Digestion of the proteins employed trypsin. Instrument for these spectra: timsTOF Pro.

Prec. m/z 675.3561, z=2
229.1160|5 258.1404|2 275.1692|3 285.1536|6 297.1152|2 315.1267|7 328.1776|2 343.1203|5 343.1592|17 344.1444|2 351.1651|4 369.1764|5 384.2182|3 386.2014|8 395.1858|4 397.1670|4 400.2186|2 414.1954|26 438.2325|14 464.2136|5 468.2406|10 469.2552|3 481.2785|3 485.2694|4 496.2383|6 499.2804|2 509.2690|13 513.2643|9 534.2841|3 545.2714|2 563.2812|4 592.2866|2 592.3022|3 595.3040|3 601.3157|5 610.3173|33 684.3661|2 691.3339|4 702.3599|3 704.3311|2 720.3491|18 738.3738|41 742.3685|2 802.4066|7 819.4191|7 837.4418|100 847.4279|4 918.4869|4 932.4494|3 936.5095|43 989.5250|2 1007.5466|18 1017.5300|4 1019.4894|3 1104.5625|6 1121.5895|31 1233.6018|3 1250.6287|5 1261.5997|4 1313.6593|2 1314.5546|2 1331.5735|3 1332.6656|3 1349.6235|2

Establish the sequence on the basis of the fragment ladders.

From precursor m/z 675.3561 and charge 2+, the neutral mass comes to 1348.698 Da.

Beginning at water plus a proton (19.018), read the y ions from the C-terminus:
y2 275.1692: +256.1514 = possibly K + Q
y3 438.2325: +163.0633 = Y
y4 509.2690: +71.0365 = A
y5 610.3173: +101.0483 = T
y6 738.3738: +128.0565 = Q
y7 837.4418: +99.0680 = V
y8 936.5095: +99.0677 = V
y9 1007.5466: +71.0371 = A
y10 1121.5895: +114.0429 = N
y11 1250.6287: +129.0392 = E
Whole peptide (MH+) minus the last y ion: 99.08 = V

Stepping through the b ions from the N-terminus, beginning from a proton (1.007):
b2 229.1160: +228.1087 = possibly D + L/I, or E + V, or M + P
b3 343.1592: +114.0432 = N
b4 414.1954: +71.0362 = A
b5 513.2643: +99.0689 = V

Putting the steps together: VENAVVQTAY[256.1514 Da]. This is not a full sequence.

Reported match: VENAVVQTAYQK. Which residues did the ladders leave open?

QK accounts for the 256.1514 gap (calc. 256.154).
The whole peptide comes to 1348.699 Da, against 1348.698 measured.

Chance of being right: 99%
Annotation:
837.44  y7
936.51  y8
738.37  y6
610.32  y5
1121.59  y10
414.20  b4
1007.55  y9
343.16  b3
438.23  y3
509.27  y4
513.26  b5
386.20  a4
315.13  int ENA
496.24  b5-NH3
1104.56  y10-NH3
285.15  int NAV
1250.63  y11
464.21  int QTAY
229.12  b2
485.27  a5
397.17  b4-NH3
592.30  y5-H2O
1233.60  y11-NH3
275.17  y2
595.30  b6-NH3
297.12  int ENA-H2O
400.22  int VQTA
258.14  y2-NH3